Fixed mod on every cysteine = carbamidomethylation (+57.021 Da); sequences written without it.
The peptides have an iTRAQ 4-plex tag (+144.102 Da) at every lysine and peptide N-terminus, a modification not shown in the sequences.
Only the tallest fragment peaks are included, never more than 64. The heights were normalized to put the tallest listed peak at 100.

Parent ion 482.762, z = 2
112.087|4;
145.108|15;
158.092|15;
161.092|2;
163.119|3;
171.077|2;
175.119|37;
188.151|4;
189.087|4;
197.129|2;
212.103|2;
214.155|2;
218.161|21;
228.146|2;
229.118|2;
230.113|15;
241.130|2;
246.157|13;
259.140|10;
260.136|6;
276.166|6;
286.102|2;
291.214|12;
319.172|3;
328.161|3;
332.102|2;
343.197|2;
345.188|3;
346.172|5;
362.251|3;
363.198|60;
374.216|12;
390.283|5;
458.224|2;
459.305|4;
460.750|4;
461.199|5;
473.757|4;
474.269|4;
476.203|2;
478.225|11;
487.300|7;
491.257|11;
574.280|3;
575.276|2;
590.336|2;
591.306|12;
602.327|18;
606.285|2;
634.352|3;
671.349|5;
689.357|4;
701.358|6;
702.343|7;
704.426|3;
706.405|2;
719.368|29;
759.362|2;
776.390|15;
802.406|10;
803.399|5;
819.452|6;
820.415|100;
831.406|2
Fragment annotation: y1 +R (175.119) | y2 +T (276.166) | y3 +S (363.198) | y4 +D (478.225) | y5 +L (591.306) | y6 +Q (719.368) | b1 +T (246.157) | b2 +Q (374.216) | b3 +L (487.300) | b4 +D (602.327) | b5 +S (689.357) | y1-17 (158.092) | y2-17 (259.140) | y3-18 (345.188) | y3-17 (346.172) | y4-17 (461.199) | y5-17 (574.280) | y6-18 (701.358) | y6-17 (702.343) | b5-18 (671.349) | a1 (218.161) | a3 (459.305) | prec-18(2+) (473.757) | int(ST-28) (161.092) | int(ST-18) (171.077) | int(ST) (189.087) | int(LD) (229.118) | imm R-17 (112.087) | whole tag (145.108)
Candidate: TQLDSTR - 0.99
Formula: C36[13C]3H69N12[15N]O15 | Calculated monoisotopic mass: 963.5107 Da | Neutral mass: 963.509 Da

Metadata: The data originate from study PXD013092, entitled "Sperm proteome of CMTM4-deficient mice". The sample originates from Mus musculus. Protease for the digest: trypsin. Acquisition instrument: Q Exactive.